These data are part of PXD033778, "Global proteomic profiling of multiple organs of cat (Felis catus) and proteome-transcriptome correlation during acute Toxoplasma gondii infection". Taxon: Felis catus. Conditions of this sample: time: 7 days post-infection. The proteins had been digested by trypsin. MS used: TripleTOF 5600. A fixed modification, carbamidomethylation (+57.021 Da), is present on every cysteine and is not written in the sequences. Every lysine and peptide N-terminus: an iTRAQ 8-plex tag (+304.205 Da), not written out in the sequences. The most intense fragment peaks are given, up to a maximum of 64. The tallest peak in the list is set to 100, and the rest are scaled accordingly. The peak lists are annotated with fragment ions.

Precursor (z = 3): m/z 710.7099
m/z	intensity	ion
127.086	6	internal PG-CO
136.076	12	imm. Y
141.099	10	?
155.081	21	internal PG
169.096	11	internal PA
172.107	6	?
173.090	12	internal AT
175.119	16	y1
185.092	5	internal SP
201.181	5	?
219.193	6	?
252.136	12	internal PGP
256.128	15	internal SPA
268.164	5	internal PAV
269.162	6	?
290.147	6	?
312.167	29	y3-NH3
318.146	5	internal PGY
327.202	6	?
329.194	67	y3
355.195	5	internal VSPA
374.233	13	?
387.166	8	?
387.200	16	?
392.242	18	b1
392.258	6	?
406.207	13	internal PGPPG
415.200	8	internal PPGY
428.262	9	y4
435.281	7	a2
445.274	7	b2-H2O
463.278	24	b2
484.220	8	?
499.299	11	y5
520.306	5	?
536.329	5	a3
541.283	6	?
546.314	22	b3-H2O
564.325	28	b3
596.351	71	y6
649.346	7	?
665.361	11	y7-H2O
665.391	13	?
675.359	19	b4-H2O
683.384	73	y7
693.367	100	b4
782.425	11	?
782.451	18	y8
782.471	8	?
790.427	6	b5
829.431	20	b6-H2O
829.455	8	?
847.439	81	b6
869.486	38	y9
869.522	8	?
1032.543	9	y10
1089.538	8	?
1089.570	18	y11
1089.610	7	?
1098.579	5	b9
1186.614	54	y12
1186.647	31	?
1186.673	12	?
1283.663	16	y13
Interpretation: SATEPGPPGYSVSPAVPGR
Probability: 0.99
PTMs: only the fixed ones | Calculated monoisotopic mass: 2129.1060 Da | Explained intensity: 81% | Bonds covered: 17 of 18 | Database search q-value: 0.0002 | From protein: Ig-like domain-containing protein (HEPACAM, A0ABI7YI51) | Residues: 490-508 | Taxon: Felis catus | Neutral mass: 2129.108 Da | Residues the ladder does not order: P17-G18